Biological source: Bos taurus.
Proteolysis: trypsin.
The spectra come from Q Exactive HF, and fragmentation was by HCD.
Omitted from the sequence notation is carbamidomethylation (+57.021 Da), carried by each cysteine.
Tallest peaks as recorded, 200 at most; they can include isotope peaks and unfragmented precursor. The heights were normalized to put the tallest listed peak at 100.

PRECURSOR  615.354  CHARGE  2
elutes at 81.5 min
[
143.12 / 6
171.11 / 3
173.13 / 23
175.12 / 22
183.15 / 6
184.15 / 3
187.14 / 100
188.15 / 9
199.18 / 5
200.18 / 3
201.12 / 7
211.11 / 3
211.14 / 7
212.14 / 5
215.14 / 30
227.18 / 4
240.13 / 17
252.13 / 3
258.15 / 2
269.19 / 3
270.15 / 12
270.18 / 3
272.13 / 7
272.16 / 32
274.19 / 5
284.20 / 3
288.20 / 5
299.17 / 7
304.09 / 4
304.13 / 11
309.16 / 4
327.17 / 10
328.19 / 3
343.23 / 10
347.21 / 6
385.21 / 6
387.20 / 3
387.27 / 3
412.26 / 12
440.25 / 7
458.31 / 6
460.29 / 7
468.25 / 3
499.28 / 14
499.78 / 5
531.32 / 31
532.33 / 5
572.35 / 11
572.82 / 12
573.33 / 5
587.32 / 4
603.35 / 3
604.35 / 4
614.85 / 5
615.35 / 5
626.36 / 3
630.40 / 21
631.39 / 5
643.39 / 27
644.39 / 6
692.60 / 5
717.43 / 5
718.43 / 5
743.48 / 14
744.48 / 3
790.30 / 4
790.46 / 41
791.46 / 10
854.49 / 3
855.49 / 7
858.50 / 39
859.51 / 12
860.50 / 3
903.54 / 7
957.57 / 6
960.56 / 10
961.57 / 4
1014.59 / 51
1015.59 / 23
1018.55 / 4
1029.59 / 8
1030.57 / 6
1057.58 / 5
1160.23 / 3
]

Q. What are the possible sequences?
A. {"SLS(-18.01)GLFANAVLR": 0.85, "S(-18.01)LSGLFANAVLR": 0.05}
Positional isomers that this scan does not fully resolve.

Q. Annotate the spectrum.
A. a2 173.13; y1 175.12; b2 201.12; int. LS(-18.01)G 240.13; b3-H2O 252.13; b3 270.15; int. AVL 284.20; y2 288.20; a4 299.17; b4-H2O 309.16; b4 327.17; y3 387.27; a5 412.26; b5 440.25; y4 458.31; y5 572.35; b6 587.32; precursor++ 615.35; y6-NH3 626.36; y6 643.39; y6 isotope 644.39; y7 790.46; y7 isotope 791.46; y8 903.54; y9 960.56; y9 isotope 961.57; y10 1029.59

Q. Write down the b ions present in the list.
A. b2, b3, b4, b5 and b6.

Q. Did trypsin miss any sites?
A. No missed sites.

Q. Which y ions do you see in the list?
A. y1, y2, y3, y4, y5, y6, y7, y8, y9 and y10.